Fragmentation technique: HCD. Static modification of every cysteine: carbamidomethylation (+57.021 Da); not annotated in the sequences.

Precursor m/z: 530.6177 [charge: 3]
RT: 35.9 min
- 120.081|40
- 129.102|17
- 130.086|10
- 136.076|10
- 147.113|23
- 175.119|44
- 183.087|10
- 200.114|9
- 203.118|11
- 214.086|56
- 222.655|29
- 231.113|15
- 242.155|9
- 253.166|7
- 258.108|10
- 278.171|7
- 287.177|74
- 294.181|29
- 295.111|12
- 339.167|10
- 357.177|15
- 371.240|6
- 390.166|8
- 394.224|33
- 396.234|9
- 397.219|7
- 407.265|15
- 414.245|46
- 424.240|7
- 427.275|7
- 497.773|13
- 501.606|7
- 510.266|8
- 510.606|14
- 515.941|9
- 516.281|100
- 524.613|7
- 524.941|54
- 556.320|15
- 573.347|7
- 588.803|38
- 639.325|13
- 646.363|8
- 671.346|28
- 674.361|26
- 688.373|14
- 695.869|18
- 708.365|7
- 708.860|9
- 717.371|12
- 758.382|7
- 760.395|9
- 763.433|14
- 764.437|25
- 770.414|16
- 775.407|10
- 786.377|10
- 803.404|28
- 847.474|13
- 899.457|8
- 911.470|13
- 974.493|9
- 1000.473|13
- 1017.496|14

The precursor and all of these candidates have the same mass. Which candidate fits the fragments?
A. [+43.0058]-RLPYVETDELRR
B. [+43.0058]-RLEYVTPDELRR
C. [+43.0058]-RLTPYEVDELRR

C - [+43.0058]-RLTPYEVDELRR. The counts of b and y ions that match are 10 for A, 10 for B and 15 for C.

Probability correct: 0.99
What each peak is: imm. Y (136.08) | y1 (175.12) | b1 (200.11) | y3++ (222.66) | y4-H2O++ (278.17) | y4++ (287.18) | int(PYE) (390.17) | y6++ (394.22) | b3-H2O (396.23) | b3-NH3 (397.22) | b3 (414.25) | y3-NH3 (427.28) | parent-H2O+++ (524.61) | parent-NH3+++ (524.94) | y4-NH3 (556.32) | y4 (573.35) | y9++ (588.80) | y10++ (639.33) | a5 (646.36) | y5-NH3 (671.35) | b5 (674.36) | y5 (688.37) | y11++ (695.87) | b11++ (708.37) | y6-NH3 (770.41) | a6 (775.41) | b6-NH3 (786.38) | b6 (803.40) | y7-NH3 (899.46) | b8-NH3 (1000.47) | b8 (1017.50)